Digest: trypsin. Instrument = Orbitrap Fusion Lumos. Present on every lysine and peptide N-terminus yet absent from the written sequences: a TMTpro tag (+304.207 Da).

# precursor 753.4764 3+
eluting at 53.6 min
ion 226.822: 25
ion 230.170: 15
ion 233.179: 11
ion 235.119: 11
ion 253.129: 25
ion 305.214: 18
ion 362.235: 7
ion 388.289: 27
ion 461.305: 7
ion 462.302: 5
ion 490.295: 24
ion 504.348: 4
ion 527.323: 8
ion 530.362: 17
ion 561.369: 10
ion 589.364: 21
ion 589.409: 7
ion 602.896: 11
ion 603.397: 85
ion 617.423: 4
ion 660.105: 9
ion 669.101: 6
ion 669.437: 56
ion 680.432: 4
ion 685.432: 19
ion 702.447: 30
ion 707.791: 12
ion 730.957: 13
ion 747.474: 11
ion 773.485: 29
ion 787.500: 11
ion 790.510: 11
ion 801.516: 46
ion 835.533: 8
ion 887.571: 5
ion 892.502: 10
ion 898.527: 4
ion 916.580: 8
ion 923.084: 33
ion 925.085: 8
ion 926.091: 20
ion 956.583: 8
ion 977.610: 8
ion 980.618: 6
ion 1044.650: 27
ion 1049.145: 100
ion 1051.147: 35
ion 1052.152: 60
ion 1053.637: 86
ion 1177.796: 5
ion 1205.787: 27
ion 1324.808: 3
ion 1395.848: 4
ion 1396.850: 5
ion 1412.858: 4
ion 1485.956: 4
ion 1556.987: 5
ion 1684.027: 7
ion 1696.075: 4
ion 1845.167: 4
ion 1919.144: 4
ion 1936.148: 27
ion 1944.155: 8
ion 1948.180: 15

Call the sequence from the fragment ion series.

The precursor sits at m/z 753.4764 with charge 3+, so the neutral mass is 2257.407 Da.

The y ions, taken from the C-terminus, build up from water plus a proton (19.018):
y2 253.129: +234.111 = a mass that would fit A + Y, or F + S, or H + P
y3 685.432: +432.303 = K(+304.21)
y(n) 956.583: +271.151 = residues left unassigned
y(n) 1053.637: +97.054 = P
y(n) 1556.987: +503.350 = a mass that would fit A + K(+304.21)
Mass difference, last y ion to MH+: 701.43 = residues left unassigned

For the b series, read from the N-terminus and start from a proton (1.007):
b1 362.235: +361.228 = G with the terminal +304.21
b2 490.295: +128.060 = Q
b3 589.364: +99.069 = V
b4 702.447: +113.083 = L/I
b5 773.485: +71.038 = A
b6 1205.787: +432.302 = K(+304.21)

From these steps alone: GQVLAKP<gap 271.151>K<gap 234.111>. L stands for leucine or isoleucine, which have the same mass.

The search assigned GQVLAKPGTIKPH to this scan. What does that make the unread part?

271.151 Da is GTI, whose residues add up to 271.153.
234.111 Da is PH, whose residues add up to 234.112.
Whole peptide: calculated 2257.409 Da, measured 2257.407.

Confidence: confident
Fragment annotation: 1053.637 is y(7); 603.397 is b(6)^2+; 801.516 is internal-PGTIK; 702.447 is b(4); 773.485 is b(5); 1205.787 is b(6); 253.129 is y(2); 490.295 is b(2); 589.364 is b(3); 685.432 is y(3); 305.214 is whole tag; 730.957 is b(9)^2+; 787.500 is b(10)^2+; 235.119 is y(2)-18; 747.474 is parent-18^3+; 561.369 is a(3); 956.583 is y(6); 835.533 is y(10)^2+; 527.323 is y(7)^2+; 362.235 is b(1); 1556.987 is y(9); 1177.796 is a(6); 462.302 is a(2); 680.432 is b(8)^2+